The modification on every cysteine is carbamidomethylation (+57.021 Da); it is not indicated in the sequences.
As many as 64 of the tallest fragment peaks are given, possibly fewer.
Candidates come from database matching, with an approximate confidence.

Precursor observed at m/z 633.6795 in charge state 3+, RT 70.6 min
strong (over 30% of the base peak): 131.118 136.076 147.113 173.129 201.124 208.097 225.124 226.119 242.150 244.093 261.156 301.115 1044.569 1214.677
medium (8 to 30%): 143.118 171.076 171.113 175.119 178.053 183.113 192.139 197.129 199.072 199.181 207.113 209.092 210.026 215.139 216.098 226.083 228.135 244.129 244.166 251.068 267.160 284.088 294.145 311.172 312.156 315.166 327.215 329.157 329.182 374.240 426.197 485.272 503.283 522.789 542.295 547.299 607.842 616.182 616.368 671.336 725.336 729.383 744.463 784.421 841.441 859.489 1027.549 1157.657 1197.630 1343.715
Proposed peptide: LQSLNEGLGQDKIELNK - 99%
Modifications: none | Calculated mass: 1898.0109 Da | Mass error: +3.0 ppm | Bonds covered: 14 of 16 | Precursor neutral mass: 1898.017 Da | Stretches of unproven order: L1-Q2, G9-Q10
Explained peaks: 147.113 = y1 | 225.124 = b2-NH3 | 228.135 = int(GLG) | 242.150 = b2 | 244.129 = y2-NH3 | 261.156 = y2 | 301.115 = int(NEG) | 311.172 = b3-H2O | 312.156 = b3-NH3 | 315.166 = int(SLN) | 329.182 = b3 | 374.240 = y3 | 485.272 = y4-H2O | 503.283 = y4 | 522.789 = y9(2+) | 607.842 = y11(2+) | 616.368 = y5 | 729.383 = y13(2+) | 744.463 = y6 | 859.489 = y7 | 1027.549 = y9-NH3 | 1044.569 = y9 | 1157.657 = y10 | 1214.677 = y11 | 1343.715 = y12

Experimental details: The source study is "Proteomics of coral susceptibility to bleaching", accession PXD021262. Sample conditions: organism: Montipora capitata; material: coral tissue and skeletal matrix. The peptides result from digestion with trypsin. Which instrument and fragmentation? Q Exactive and HCD.